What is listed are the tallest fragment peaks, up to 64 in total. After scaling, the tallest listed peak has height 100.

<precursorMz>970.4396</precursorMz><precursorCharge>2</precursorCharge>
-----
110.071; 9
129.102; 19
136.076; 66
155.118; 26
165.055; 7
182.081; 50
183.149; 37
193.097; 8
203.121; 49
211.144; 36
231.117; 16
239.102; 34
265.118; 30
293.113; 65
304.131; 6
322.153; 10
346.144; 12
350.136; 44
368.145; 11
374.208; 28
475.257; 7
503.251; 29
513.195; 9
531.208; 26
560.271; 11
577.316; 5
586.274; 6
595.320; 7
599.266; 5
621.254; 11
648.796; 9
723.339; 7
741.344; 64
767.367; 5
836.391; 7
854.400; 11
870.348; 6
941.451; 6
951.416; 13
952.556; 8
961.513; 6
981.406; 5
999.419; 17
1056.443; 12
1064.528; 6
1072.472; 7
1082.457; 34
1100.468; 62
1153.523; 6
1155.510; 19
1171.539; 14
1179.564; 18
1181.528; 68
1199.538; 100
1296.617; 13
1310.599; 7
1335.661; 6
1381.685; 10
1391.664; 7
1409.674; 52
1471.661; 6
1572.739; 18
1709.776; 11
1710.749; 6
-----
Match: VMDSGDGVTHTVPIYEGY
Certainty: almost certain, 99%
Mods: none
Precursor mass error: -1.2 ppm
Cleavages seen: 12 of 17
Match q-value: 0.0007
Observed mass: 1938.865 Da
Peak labels: y1 (182.081); y2 (239.102); y3 (368.145); y4 (531.208); y6 (741.344); y10 (1179.564); y12 (1335.661); y16 (1709.776); b2 (231.117); b3 (346.144); b10 (999.419); b11 (1100.468); b12 (1199.538); b13++ (648.796); b14 (1409.674); b15 (1572.739); y3-H2O (350.136); y4-H2O (513.195); y6-H2O (723.339); b10-H2O (981.406); b11-H2O (1082.457); b12-H2O (1181.528); b14-H2O (1391.664); a2 (203.121); a11 (1072.472); a12 (1171.539); a14 (1381.685); int(PI-CO) (183.149); int(PI) (211.144); int(YE-CO) (265.118); int(YE) (293.113); int(PIY) (374.208); int(PIYE) (503.251); int(PIYEG) (560.271); Imm-H (110.071); Imm-Y (136.076)

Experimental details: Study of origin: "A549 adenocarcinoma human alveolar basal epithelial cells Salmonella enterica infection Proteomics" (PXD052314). Organisms in this study: Escherichia coli and Homo sapiens. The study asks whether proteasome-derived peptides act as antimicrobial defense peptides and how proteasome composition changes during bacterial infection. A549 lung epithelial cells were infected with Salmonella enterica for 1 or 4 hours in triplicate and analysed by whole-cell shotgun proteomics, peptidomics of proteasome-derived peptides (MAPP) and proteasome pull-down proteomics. Sample conditions: strain: A549; material: cells. There was no protease digestion in this experiment. How were the spectra acquired? On Orbitrap Exploris 480, using HCD.